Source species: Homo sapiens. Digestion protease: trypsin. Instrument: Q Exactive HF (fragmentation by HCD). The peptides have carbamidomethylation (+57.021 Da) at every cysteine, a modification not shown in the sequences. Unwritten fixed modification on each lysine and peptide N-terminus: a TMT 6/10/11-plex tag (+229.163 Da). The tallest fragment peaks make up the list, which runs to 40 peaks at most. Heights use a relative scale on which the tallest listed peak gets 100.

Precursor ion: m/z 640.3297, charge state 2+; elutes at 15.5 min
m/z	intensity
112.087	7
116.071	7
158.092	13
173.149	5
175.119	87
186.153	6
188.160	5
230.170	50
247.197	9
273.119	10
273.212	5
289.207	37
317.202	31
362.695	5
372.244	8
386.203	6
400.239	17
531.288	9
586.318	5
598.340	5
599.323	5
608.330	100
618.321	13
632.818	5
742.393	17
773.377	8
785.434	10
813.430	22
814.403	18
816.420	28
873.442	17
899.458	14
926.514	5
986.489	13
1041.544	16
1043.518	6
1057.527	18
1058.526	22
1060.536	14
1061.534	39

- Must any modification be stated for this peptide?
  Yes. On the peptide: oxidation on M2.

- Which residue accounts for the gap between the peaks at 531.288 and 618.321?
  Gap: 87.033 | Match: serine (S) | Residue mass: 87.032

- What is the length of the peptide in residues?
  10 residues in total.

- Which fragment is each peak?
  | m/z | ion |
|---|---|
| 608.330 | p-CH4SO²⁺ |
| 175.119 | y1 |
| 230.170 | whole tag |
| 289.207 | a1 |
| 317.202 | b1 |
| 816.420 | y8 |
| 813.430 | b7-CH4SO |
| 742.393 | b6-CH4SO |
| 400.239 | b2-CH4SO |
| 1041.544 | b9-CH4SO |
| 899.458 | y9-CH4SO |
| 618.321 | y6 |
| 158.092 | y1-NH3 |
| 273.119 | y2-NH3 |
| 531.288 | y5 |
| 112.087 | imm. R-NH3 |
| 386.203 | y3-NH3 |
| 598.340 | b4-CH4SO |
| 926.514 | b8-CH4SO |

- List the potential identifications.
  SM[+15.9949]PTSGALDR, high, 99%